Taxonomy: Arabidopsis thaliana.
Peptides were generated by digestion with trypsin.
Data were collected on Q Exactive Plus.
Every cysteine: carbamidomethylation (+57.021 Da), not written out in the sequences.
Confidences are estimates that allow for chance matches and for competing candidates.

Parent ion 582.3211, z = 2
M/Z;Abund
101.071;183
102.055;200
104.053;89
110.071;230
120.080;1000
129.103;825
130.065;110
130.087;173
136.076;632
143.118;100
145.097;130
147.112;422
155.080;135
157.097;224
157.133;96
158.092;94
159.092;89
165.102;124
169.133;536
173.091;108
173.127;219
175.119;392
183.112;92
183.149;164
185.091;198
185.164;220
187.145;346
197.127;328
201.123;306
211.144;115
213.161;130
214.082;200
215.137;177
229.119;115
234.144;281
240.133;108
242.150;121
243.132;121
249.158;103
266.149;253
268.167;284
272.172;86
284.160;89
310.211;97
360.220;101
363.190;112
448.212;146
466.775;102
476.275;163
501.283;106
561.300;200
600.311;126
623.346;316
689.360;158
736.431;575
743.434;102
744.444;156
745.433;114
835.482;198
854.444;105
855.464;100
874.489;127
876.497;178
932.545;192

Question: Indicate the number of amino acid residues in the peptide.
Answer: Length: 11 residues.

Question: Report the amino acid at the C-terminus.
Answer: K = lysine.

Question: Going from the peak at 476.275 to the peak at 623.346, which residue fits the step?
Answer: The match is phenylalanine (F): gap 147.071, residue mass 147.068.

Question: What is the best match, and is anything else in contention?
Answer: GSSPVLFIESK (prob. 0.99)

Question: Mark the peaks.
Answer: 147.11 [y1+] | 234.14 [y2+] | 363.19 [y3+] | 476.28 [y4+] | 623.35 [y5+] | 736.43 [y6+] | 835.48 [y7+] | 932.55 [y8+] | 466.78 [y8++] | 129.10 [y1-H2O+] | 130.09 [y1-NH3+] | 501.28 [y9-H2O++] | 214.08 [b3-H2O+] | 266.15 [int SPV-H2O] | 284.16 [int SPV] | 310.21 [int PVL] | 102.06 [immonium E] | 120.08 [immonium F]

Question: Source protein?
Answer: Beta-galactosidase 10 (BGAL10, Q9FN08), residues 496 to 506 (not unique: other genes encoding it, 3).

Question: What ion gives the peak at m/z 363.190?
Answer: The ion observed at m/z 363.190 is y3+. It represents the last 3 residues (ESK), charge 1+.

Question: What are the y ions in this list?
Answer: y1, y2, y3, y4, y5, y6, y7 and y8.